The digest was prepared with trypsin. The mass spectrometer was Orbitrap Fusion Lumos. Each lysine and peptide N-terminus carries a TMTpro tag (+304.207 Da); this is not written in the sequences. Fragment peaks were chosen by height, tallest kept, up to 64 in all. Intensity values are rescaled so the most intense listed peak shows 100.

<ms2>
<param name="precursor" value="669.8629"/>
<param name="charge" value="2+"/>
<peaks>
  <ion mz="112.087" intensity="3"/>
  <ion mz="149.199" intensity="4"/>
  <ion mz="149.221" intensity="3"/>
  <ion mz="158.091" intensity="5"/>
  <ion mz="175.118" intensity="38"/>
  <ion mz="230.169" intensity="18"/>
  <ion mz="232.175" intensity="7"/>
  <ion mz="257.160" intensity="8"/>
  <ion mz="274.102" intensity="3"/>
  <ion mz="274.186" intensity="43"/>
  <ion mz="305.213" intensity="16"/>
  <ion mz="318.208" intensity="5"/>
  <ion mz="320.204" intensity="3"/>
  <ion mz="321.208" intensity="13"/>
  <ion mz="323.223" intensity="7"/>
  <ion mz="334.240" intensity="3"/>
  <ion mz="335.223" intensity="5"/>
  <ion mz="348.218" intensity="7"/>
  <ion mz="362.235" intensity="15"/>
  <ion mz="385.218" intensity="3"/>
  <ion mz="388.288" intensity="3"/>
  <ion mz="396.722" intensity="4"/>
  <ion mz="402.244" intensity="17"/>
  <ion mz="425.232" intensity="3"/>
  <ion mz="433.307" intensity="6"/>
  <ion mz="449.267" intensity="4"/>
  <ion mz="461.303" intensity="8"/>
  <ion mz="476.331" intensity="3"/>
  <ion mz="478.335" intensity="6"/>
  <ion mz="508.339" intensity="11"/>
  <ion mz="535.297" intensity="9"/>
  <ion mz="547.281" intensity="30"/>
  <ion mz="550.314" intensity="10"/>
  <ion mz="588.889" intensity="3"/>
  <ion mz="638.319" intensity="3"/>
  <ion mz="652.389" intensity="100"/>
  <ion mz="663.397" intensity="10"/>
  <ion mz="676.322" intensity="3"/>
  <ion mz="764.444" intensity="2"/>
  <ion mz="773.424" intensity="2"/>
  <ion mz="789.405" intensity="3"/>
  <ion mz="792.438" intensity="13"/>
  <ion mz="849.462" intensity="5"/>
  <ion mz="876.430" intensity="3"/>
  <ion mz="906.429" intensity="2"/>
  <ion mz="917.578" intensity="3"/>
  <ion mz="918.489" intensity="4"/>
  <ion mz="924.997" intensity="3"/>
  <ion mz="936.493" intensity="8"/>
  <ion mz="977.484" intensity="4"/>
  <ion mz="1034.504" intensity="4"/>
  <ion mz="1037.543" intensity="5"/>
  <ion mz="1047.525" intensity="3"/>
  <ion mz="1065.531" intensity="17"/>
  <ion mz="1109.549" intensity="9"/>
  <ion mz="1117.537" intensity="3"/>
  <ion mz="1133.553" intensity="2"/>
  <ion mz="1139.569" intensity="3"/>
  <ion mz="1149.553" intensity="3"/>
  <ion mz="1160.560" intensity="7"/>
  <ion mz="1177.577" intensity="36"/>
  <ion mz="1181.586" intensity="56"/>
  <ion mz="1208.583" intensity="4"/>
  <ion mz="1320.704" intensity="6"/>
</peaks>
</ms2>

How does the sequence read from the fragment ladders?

Precursor m/z 669.8629 at 2+ works out to 1337.711 Da neutral mass.

The y ions, taken from the C-terminus, build up from water plus a proton (19.018):
y1 175.118: +156.100 = R
y2 274.186: +99.068 = V
y 547.281: +273.095 = possibly S + W (order not shown)
y 676.322: +129.041 = E
y 789.405: +113.083 = L/I
y 977.484: +188.079 = possibly G + M, or S + T (order not shown)
Delta mass, final y ion to intact peptide (MH+): 361.23 = G with the terminal +304.21

The b ladder begins at 1.007 (a proton) and is read from the N-terminus:
b1 362.235: +361.228 = G with the terminal +304.21
b2 449.267: +87.032 = S
b3 550.314: +101.047 = T
b4 663.397: +113.083 = L/I
b5 792.438: +129.041 = E
b6 849.462: +57.024 = G
b7 936.493: +87.031 = S
b8 1065.531: +129.038 = E
From the final b ion to the whole peptide (MH+ minus water): 255.18 = possibly R + V (order not shown)

The matching sequence is GSTLEGSEVR, which has a calculated mass of 1337.711 Da. The steps do not tell L from I, so the letters chosen there are not shown by the ladders.

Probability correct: 99%
Peak identities:
175.12: y1
274.19: y2
547.28: y5
676.32: y6
789.41: y7
977.48: y9
362.24: b1
449.27: b2
550.31: b3
663.40: b4
792.44: b5
849.46: b6
936.49: b7
1065.53: b8
158.09: y1-NH3
257.16: y2-NH3
385.22: y3-H2O
918.49: b7-H2O
1047.53: b8-H2O
334.24: a1
764.44: a5
1037.54: a8
274.10: internal EGS
112.09: imm R-NH3
305.21: intact tag